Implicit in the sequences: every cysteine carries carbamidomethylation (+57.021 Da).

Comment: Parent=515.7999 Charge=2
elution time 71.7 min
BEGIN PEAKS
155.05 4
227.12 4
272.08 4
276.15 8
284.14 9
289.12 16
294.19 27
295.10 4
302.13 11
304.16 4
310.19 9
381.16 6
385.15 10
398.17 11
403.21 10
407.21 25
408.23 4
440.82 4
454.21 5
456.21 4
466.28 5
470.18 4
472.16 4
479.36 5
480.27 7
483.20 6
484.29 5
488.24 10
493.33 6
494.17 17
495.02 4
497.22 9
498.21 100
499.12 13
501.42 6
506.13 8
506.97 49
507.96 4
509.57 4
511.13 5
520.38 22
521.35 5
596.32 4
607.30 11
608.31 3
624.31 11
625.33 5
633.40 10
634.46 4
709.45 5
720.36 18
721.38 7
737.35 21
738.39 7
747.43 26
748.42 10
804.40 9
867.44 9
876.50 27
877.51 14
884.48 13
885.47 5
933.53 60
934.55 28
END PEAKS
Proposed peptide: PGENILLFK
Probability correct: 99%
Next best: nothing close
PTMs: none
Chemical formula: C49H79N11O13
Calculated monoisotopic mass: 1029.5859 Da
Intensity explained: 65%
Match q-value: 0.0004
Protein: Lactaldehyde dehydrogenase (aldA, P25553)
Position in protein: 132-140
Species: Escherichia coli
Measured neutral mass: 1029.585 Da
Fragment annotation:
BEGIN PEAKS
155.05 4 [b2]
227.12 4 [none]
272.08 4 [none]
276.15 8 [y2-H2O]
284.14 9 [b3]
289.12 16 [none]
294.19 27 [y2]
295.10 4 [none]
302.13 11 [none]
304.16 4 [none]
310.19 9 [none]
381.16 6 [b4-NH3]
385.15 10 [none]
398.17 11 [b4]
403.21 10 [none]
407.21 25 [y3]
408.23 4 [y3 M+1]
440.82 4 [none]
454.21 5 [none]
456.21 4 [none]
466.28 5 [none]
470.18 4 [none]
472.16 4 [none]
479.36 5 [none]
480.27 7 [none]
483.20 6 [a5]
484.29 5 [none]
488.24 10 [none]
493.33 6 [b5-H2O]
494.17 17 [b5-NH3]
495.02 4 [b5-NH3 M+1]
497.22 9 [none]
498.21 100 [none]
499.12 13 [none]
501.42 6 [none]
506.13 8 [none]
506.97 49 [parent-H2O^2+]
507.96 4 [none]
509.57 4 [none]
511.13 5 [b5]
520.38 22 [y4]
521.35 5 [y4 M+1]
596.32 4 [a6]
607.30 11 [b6-NH3]
608.31 3 [b6-NH3 M+1]
624.31 11 [b6]
625.33 5 [b6 M+1]
633.40 10 [y5]
634.46 4 [y5 M+1]
709.45 5 [a7]
720.36 18 [b7-NH3]
721.38 7 [b7-NH3 M+1]
737.35 21 [b7]
738.39 7 [b7 M+1]
747.43 26 [y6]
748.42 10 [y6 M+1]
804.40 9 [none]
867.44 9 [b8-NH3]
876.50 27 [y7]
877.51 14 [y7 M+1]
884.48 13 [b8]
885.47 5 [b8 M+1]
933.53 60 [y8]
934.55 28 [y8 M+1]
END PEAKS

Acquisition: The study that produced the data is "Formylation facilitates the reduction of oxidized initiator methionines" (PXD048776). This one is from Escherichia coli. Experimental condition: method: C18 nanoLC, Orbitrap Fusion Lumos, positive mode, DDA CID. Peptides were generated by digestion with trypsin. Fragmentation used: CID. MS2 resolution: low (0.5 m/z tolerance).